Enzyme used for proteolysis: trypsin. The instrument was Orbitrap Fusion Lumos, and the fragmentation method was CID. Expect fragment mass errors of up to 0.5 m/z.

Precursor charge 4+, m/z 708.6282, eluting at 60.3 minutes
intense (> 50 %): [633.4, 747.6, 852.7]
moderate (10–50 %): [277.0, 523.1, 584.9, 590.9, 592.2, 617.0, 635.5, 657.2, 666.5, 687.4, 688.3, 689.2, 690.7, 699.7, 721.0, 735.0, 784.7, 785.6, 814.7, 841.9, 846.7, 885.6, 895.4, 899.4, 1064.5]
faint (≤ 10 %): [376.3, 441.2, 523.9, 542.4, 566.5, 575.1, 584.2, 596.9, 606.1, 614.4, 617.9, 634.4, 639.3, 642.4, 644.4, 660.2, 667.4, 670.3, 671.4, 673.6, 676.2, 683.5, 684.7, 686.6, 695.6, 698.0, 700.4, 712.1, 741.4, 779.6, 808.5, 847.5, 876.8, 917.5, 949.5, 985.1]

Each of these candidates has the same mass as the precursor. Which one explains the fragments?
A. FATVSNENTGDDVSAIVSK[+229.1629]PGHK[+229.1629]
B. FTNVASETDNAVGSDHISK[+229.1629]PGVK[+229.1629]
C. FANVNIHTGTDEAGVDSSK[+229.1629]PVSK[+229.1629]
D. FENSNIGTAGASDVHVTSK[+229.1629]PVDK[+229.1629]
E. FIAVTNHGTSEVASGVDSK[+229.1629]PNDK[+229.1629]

Select D (FENSNIGTAGASDVHVTSK[+229.1629]PVDK[+229.1629]). Matches (b and y ions) = 8 for A, 6 for B, 2 for C, 25 for D and 4 for E.

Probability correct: 0.99
What each peak is:
852.7,y21+++
747.6,y18+++
657.2,y15+++
687.4,y4
735.0,y9++
785.6,y19+++
814.7,y20+++
617.0,y7++
666.5,y8++
690.7,y16+++
784.7,y10++
523.1,y5++ or b11-H2O++
841.9,y11++ or b17-H2O++
885.6,y12++ or b18-H2O++
277.0,b2
592.2,b5
590.9,y12+++
895.4,y22+++
985.1,y15++
376.3,y1
949.5,y14++
670.3,y4-NH3